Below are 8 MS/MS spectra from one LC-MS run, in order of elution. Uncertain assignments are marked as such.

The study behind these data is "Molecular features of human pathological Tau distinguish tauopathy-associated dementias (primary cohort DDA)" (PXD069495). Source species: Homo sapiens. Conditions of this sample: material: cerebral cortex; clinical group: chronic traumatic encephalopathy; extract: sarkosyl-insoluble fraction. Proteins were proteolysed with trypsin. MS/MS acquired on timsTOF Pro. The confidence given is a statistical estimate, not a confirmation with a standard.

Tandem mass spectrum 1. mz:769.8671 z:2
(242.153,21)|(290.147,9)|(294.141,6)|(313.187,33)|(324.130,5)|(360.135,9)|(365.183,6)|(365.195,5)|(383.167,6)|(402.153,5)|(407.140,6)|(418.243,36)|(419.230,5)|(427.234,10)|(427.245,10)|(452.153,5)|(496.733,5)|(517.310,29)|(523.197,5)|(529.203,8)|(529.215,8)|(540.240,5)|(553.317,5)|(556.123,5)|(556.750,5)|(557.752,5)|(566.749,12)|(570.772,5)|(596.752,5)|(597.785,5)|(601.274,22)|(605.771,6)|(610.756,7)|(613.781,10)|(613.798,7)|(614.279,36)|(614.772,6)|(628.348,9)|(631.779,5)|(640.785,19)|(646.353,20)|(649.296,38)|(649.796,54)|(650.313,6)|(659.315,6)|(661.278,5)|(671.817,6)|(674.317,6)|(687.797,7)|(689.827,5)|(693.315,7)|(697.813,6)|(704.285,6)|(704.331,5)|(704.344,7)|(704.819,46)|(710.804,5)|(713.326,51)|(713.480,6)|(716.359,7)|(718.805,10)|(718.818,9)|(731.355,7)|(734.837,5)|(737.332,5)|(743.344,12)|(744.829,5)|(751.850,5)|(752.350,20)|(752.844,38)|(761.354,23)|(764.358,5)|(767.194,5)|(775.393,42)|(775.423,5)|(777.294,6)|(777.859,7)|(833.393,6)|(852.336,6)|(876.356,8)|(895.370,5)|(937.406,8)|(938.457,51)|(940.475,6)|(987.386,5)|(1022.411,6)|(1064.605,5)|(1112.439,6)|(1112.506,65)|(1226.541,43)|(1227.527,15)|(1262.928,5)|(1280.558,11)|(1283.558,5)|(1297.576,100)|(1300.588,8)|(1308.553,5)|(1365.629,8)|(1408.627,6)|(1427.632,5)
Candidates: {"LQANC[Propionamide]YEEVKDR": "99%"}
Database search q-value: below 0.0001; Termini: one end was not made by the enzyme
Annotated peaks: b2 242.153 | y2 290.147 | b3 313.187 | internal-ANC[Propionamide] 360.135 | y3 418.243 | b4 427.234 | y4 517.310 | internal-ANC[Propionamide]Y 523.197 | y8²⁺ 556.750 | b5 601.274 | y9²⁺ 613.781 | y5-H2O 628.348 | y10-NH3²⁺ 640.785 | y5 646.353 | y10²⁺ 649.296 | y10²⁺ iso1 649.796 | y11-H2O²⁺ 704.331 | y11-NH3²⁺ 704.819 | y11²⁺ 713.326 | p-NH3²⁺ 761.354 | y6 775.393 | b7-NH3 876.356 | y7 938.457 | b8 1022.411 | y8 1112.506 | y9 1226.541 | y10-NH3 1280.558 | y10 1297.576 | y11-NH3 1408.627

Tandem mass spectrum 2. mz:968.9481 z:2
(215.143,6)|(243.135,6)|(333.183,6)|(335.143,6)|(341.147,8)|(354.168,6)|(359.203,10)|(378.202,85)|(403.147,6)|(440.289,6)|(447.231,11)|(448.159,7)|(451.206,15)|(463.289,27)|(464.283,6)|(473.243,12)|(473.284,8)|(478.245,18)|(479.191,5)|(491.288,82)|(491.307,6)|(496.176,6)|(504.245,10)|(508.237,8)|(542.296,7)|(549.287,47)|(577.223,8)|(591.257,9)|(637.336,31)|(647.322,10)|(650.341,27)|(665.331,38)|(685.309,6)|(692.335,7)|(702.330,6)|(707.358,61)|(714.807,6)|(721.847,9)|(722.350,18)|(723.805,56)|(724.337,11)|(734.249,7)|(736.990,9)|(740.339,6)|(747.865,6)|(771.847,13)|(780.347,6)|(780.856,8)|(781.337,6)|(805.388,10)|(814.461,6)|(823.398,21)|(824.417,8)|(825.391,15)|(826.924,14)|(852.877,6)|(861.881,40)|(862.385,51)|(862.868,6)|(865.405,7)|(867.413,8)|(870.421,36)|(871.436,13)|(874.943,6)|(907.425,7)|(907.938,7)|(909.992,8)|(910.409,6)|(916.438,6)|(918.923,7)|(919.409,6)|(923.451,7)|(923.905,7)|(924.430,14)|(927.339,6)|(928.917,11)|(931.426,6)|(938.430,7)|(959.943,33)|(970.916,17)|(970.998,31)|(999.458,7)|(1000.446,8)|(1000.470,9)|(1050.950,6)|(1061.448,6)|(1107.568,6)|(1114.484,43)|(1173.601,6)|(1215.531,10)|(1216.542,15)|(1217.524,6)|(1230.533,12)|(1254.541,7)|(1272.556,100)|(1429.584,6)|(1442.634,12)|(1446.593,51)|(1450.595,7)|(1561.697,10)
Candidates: {"TLYLC[Propionamide]GTDEYGTATETK": "99%"}
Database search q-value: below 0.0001; Termini: one end was not made by the enzyme
Annotated peaks: b2 215.143 | b3 378.202 | internal-GTDE 403.147 | a4 463.289 | b4-H2O 473.284 | y4 478.245 | b4 491.288 | y5 549.287 | a5 637.336 | b5-H2O 647.322 | y6 650.341 | b5 665.331 | y7 707.358 | y13-H2O²⁺ 714.807 | b6 722.350 | y13²⁺ 723.805 | y14-NH3²⁺ 771.847 | y14²⁺ 780.347 | b7-H2O 805.388 | b7 823.398 | y15-H2O²⁺ 852.877 | y15²⁺ 861.881 | y15²⁺ iso1 862.385 | y8 870.421 | b8 938.430 | p-H2O²⁺ 959.943 | y9 999.458 | y10 1114.484 | y11 1215.531 | y11 iso1 1216.542 | b10 1230.533 | y12-H2O 1254.541 | y12 1272.556 | y13-NH3 1429.584 | y13 1446.593

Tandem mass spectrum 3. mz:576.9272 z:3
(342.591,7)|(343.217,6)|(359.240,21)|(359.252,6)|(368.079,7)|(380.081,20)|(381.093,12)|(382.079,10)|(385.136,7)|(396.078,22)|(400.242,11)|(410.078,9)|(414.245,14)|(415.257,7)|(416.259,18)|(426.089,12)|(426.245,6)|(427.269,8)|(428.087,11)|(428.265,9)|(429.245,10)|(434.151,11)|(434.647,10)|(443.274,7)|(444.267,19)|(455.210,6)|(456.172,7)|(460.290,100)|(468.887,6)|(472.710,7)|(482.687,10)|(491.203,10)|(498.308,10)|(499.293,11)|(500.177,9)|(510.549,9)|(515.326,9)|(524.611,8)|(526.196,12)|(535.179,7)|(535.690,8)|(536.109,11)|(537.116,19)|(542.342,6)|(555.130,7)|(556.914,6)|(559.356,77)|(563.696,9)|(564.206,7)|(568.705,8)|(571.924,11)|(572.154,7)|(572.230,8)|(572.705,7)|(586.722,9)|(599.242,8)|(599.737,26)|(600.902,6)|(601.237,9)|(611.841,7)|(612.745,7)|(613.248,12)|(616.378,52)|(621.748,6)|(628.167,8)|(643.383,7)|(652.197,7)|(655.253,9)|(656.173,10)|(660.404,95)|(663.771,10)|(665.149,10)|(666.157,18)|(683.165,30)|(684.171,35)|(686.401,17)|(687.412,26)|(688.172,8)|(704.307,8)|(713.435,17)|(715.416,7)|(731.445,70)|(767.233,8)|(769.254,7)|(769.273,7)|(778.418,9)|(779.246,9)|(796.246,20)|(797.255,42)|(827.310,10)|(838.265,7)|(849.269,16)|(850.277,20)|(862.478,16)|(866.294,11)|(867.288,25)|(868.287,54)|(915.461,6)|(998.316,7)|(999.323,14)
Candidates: {"FSHEEIAMATVTALR with an iron(III) ion in place of three protons (+52.911 Da) (unlocalised)": "90%"}
Annotated peaks: y3 359.240 | b7²⁺ 434.151 | y4 460.290 | b9²⁺ 535.179 | y5 559.356 | y6-NH3 643.383 | y6 660.404 | b5-H2O 665.149 | b5 683.165 | y7-H2O 713.435 | y7 731.445 | b6 796.246 | b7-H2O 849.269 | y8 862.478 | b7 867.288 | b8 998.316

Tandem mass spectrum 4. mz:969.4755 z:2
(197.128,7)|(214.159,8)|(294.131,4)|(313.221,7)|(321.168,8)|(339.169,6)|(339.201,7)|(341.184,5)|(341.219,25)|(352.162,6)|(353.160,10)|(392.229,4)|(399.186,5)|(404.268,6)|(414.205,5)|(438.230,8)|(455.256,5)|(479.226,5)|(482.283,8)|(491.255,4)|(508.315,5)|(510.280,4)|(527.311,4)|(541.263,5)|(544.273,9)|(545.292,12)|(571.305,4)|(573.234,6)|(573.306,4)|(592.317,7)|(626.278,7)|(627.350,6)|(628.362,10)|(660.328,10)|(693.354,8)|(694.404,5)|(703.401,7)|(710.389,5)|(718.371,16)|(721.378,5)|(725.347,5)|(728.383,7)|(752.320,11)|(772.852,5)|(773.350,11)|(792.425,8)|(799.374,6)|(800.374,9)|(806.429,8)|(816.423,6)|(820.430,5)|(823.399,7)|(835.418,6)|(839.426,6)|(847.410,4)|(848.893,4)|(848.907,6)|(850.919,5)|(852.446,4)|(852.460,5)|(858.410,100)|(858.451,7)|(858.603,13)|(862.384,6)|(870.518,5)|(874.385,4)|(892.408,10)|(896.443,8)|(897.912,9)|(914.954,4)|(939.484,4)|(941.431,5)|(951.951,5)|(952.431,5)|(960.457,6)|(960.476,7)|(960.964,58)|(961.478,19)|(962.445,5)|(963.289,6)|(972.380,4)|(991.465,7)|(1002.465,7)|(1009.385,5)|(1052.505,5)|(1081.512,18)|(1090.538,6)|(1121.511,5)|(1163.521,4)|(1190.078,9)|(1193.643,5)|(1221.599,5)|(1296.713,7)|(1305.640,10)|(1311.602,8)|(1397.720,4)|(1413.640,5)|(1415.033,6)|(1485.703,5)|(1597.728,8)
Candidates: {"QLVNATTEYAEFLHC[Propionamide]K": "99%"}
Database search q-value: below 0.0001; Termini: one end was not made by the enzyme
Annotated peaks: a3 313.221 | b3 341.219 | b4-NH3 438.230 | b4 455.256 | y8²⁺ 541.263 | y4 571.305 | b6 627.350 | b7-H2O 710.389 | y5 718.371 | b7 728.383 | y13²⁺ 799.374 | b8-H2O 839.426 | y6 847.410 | y14²⁺ 848.907 | y15-H2O²⁺ 896.443 | p-H2O²⁺ 960.476 | p-NH3²⁺ 960.964 | y8 1081.512 | y10 1311.602 | y13 1597.728

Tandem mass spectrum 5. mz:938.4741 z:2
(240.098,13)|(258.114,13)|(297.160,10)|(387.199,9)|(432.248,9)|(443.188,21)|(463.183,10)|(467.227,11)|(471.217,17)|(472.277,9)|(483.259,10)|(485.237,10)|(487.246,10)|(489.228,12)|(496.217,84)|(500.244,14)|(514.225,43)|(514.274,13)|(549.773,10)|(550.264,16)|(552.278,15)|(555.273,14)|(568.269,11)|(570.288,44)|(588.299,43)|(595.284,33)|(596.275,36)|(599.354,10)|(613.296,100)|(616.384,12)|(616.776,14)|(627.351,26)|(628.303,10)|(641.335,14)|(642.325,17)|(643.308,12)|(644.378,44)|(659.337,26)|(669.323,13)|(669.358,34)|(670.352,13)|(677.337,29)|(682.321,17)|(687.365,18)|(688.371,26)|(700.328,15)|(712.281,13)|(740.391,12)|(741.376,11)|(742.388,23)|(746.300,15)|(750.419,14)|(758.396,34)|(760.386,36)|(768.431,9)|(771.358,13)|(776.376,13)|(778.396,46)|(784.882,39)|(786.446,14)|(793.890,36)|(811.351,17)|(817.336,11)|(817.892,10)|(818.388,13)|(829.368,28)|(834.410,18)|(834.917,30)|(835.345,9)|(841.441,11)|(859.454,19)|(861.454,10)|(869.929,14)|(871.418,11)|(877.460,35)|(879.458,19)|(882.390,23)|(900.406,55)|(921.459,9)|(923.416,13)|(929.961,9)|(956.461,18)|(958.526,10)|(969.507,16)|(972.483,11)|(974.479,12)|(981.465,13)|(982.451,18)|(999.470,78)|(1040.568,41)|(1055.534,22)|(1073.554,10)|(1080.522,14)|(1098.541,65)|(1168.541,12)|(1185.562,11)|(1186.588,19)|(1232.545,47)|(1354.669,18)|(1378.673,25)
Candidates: {"EQANAVSEAVVSSVNTVAT": "99%"}
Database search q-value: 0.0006; Termini: one end was not made by the enzyme
Annotated peaks: b2-H2O 240.098 | b4 443.188 | y5-H2O 487.246 | b5-H2O 496.217 | b5 514.225 | b6-H2O 595.284 | b6-NH3 596.275 | b6 613.296 | b7-H2O 682.321 | b7 700.328 | y8-H2O 760.386 | y8 778.396 | b8-H2O 811.351 | b8 829.368 | y9-H2O 859.454 | y9 877.460 | b9-H2O 882.390 | b9 900.406 | p-NH3²⁺ 929.961 | y10-H2O 958.526 | b10-H2O 981.465 | b10-NH3 982.451 | b10 999.470 | b11-H2O 1080.522 | b11 1098.541 | b12-NH3 1168.541 | b12 1185.562

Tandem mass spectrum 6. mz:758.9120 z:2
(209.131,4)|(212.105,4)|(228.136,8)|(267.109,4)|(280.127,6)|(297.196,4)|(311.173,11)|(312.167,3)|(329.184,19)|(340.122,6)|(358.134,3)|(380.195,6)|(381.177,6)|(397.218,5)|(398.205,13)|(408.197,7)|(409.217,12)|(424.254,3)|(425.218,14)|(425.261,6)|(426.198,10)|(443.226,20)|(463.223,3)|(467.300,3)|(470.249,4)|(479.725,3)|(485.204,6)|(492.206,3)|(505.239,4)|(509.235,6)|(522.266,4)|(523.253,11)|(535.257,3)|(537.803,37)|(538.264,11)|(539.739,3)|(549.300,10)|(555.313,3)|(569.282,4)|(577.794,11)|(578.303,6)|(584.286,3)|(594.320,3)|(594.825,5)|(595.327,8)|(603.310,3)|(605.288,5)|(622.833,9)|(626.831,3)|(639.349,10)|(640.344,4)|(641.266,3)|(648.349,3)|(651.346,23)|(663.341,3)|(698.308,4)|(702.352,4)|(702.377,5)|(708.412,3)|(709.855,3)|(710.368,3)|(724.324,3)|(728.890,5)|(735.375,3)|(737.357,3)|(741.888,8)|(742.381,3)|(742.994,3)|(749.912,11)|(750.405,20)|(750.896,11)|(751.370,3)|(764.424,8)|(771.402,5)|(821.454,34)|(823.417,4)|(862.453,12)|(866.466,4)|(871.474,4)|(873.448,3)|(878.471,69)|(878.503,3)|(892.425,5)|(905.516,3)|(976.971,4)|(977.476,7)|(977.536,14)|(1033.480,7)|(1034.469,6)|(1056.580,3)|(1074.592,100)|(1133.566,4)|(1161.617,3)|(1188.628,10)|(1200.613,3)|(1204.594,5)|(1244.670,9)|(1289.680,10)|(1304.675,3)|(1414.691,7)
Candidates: {"LNTNPVGGLLEYAR": "99%"}
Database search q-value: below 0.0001; Termini: one end was not made by the enzyme
Annotated peaks: internal-NP 212.105 | b2 228.136 | b3-H2O 311.173 | b3 329.184 | y3 409.217 | internal-PVGGL 424.254 | b4-H2O 425.218 | b4-NH3 426.198 | b4 443.226 | b5-H2O 522.266 | b5-NH3 523.253 | y10²⁺ 537.803 | y4 538.264 | y11²⁺ 594.825 | b6 639.349 | y5 651.346 | y13²⁺ 702.377 | b8-H2O 735.375 | p-H2O²⁺ 749.912 | p-NH3²⁺ 750.405 | y6 764.424 | y7 821.454 | b9 866.466 | y8 878.471 | y9 977.536 | y10-H2O 1056.580 | y10 1074.592 | y11 1188.628 | y12 1289.680

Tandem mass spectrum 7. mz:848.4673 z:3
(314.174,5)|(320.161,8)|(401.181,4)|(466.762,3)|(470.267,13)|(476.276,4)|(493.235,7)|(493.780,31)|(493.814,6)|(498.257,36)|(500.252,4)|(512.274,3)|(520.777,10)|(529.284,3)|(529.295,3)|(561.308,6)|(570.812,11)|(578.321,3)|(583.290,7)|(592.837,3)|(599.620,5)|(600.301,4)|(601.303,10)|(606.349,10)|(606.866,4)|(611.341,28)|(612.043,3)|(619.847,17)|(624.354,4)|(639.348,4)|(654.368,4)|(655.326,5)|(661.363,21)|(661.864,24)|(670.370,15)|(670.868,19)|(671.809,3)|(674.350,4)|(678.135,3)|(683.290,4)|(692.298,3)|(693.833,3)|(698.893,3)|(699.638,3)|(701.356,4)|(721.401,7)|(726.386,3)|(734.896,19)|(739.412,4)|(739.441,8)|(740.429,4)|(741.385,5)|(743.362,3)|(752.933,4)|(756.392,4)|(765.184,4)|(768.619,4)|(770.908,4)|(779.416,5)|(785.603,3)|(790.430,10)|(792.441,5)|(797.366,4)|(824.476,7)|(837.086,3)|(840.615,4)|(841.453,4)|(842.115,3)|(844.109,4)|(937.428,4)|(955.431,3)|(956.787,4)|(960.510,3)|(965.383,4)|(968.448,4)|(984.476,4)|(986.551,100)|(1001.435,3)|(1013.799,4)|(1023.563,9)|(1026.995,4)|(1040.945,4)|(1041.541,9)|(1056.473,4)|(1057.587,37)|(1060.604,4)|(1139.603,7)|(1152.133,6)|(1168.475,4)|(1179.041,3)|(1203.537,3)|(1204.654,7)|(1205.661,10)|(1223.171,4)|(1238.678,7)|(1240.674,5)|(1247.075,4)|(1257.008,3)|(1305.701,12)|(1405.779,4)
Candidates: {"[Formyl]-VETGVLKPGMVVTFAPVNVTTEVK": "30%"}
Annotated peaks: internal-TFA 320.161 | y4 476.276 | y9²⁺ 493.780 | b10²⁺ 520.777 | y10²⁺ 529.295 | b11-H2O²⁺ 561.308 | b12-NH3²⁺ 611.341 | b12²⁺ 619.847 | b13-H2O²⁺ 661.363 | b13-NH3²⁺ 661.864 | b13²⁺ 670.370 | b13²⁺ iso1 670.868 | b14-H2O²⁺ 734.896 | b15-NH3²⁺ 770.908 | b15²⁺ 779.416 | y7 790.430 | y9 986.551 | y10 1057.587 | b11 1139.603 | y11 1204.654 | y11 iso1 1205.661 | b12 1238.678 | y12 1305.701

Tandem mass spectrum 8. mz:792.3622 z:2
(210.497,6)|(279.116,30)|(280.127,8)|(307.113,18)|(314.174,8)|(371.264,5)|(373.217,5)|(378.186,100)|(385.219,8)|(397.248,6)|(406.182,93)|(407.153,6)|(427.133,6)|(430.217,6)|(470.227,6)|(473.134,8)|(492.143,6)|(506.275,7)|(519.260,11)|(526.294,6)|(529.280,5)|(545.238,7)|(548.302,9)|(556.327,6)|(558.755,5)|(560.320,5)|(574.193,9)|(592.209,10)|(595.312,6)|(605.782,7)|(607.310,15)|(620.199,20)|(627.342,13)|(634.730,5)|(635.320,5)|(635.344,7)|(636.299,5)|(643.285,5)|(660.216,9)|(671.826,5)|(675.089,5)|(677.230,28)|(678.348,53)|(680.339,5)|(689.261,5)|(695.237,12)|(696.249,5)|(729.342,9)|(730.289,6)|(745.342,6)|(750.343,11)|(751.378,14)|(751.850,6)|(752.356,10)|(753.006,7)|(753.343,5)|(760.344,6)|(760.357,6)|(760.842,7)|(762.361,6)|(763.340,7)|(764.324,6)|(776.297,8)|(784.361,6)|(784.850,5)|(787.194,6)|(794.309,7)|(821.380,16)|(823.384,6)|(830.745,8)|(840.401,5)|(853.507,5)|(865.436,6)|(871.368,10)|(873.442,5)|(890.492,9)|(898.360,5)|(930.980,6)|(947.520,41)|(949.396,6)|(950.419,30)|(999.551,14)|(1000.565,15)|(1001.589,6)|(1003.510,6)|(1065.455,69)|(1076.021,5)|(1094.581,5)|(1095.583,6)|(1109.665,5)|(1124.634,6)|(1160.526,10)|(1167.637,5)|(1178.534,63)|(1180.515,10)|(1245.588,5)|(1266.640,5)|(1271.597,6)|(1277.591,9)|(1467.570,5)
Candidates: {"[Formyl]-MFVLDEADEMLSR": "85%"}
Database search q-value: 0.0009
Annotated peaks: a2 279.116 | b2 307.113 | a3 378.186 | b3 406.182 | y4 506.275 | b4 519.260 | y5 635.320 | y6 750.343 | b6 763.340 | y7 821.380 | b8 949.396 | y8 950.419 | y9 1065.455 | y10-H2O 1160.526 | y10 1178.534 | y11 1277.591